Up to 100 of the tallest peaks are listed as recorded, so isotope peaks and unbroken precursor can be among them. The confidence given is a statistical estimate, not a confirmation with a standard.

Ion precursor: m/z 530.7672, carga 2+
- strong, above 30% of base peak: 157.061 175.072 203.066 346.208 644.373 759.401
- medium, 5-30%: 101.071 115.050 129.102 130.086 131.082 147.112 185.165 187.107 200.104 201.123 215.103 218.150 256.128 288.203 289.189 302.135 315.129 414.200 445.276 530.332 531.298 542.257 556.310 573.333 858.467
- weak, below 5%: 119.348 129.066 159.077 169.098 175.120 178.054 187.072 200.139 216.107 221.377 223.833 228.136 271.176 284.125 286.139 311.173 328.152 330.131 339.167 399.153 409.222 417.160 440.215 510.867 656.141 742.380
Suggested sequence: SDVDAQVGAAK
Posterior probability: 99%
Mods: none | Formula: C43H73N13O18 | Calculated monoisotopic mass: 1059.5197 Da | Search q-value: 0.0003 | Residues the ladder does not order: S1-D2
Identified fragments: 101.071 -> immonium Q | 129.066 -> internal-GA | 129.102 -> y1-18 | 130.086 -> y1-17 | 147.112 -> y1 | 159.077 -> internal-DA-28 | 175.072 -> a2 | 187.072 -> internal-DA | 187.107 -> internal-DV-28 | 200.104 -> internal-AQ | 200.139 -> y2-18 | 201.123 -> y2-17 | 203.066 -> b2 | 215.103 -> internal-DV | 216.107 -> internal-DV 13C | 218.150 -> y2 | 228.136 -> internal-QV | 271.176 -> y3-18 | 284.125 -> b3-18 | 286.139 -> internal-VDA | 289.189 -> y3 | 302.135 -> b3 | 315.129 -> internal-DAQ | 330.131 -> internal-DVD | 346.208 -> y4 | 399.153 -> b4-18 | 414.200 -> internal-VDAQ | 417.160 -> b4 | 445.276 -> y5 | 556.310 -> y6-17 | 573.333 -> y6 | 644.373 -> y7 | 742.380 -> y8-17 | 759.401 -> y8 | 858.467 -> y9

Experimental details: Proteolytic enzyme: trypsin. The mass spectrometer was Orbitrap Fusion. The software merged each recognised isotope cluster into one peak at charge 1.